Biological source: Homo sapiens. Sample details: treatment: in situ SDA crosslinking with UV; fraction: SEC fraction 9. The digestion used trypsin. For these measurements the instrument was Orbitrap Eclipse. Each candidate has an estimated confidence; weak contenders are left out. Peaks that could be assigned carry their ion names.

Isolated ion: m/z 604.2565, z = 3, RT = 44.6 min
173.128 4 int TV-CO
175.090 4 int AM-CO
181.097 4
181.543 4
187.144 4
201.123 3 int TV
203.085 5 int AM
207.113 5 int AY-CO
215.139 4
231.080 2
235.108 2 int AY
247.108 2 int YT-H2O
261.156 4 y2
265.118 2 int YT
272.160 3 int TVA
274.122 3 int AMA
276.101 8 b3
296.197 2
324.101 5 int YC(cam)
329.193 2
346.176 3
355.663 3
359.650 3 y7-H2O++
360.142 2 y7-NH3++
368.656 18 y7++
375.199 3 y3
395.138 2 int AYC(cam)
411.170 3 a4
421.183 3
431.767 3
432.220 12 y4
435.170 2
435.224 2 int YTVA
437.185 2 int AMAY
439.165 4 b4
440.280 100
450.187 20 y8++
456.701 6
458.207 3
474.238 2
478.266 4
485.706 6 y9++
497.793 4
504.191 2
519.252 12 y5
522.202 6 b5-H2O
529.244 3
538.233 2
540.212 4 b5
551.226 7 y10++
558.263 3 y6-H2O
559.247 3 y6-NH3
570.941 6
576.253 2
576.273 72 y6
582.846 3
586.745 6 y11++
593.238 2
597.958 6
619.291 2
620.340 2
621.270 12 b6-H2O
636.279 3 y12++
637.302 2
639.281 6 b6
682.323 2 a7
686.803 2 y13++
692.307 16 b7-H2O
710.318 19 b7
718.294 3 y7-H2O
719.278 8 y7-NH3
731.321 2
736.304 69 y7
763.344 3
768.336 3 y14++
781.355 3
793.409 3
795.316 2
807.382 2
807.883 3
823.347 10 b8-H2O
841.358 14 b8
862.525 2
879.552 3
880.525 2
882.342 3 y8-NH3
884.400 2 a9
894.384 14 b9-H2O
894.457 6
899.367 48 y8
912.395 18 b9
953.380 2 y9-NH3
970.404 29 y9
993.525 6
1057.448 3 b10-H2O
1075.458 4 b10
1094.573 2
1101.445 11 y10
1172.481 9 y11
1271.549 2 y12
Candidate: SGMYTVAMAYC(cam)GSGNNK
Confidence: almost certain
Mods: carbamidomethylation on C11 | Chemical formula: C74H115N21O26S3 | Calculated mass: 1809.7484 Da | Error: -0.4 ppm | Explained intensity: 71% | Backbone bonds with an ion: 13 of 16 | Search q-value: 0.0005 | Protein's organism: Homo sapiens | Measured neutral mass: 1809.748 Da | Residues whose order the peaks leave open: S1-M3, N16-K17